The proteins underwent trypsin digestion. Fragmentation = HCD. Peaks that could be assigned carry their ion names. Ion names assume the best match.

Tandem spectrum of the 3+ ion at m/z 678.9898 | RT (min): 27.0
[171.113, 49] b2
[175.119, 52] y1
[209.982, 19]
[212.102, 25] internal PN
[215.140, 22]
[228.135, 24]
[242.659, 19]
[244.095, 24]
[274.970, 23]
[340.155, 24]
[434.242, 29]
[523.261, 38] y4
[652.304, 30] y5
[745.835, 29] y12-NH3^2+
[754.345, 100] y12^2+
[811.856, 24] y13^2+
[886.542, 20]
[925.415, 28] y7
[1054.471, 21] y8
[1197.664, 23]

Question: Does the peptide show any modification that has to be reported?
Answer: Yes, the following: carbamidomethylation on C11.

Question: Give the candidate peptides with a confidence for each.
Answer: GLELDPNNKEC(+57.02)LEGYQR, probability 99%

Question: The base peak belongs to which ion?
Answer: What appears at m/z 754.345 is y12^2+, namely the last 12 residues (PNNKECLEGYQR), charge 2+.

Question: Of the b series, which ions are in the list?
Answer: b2.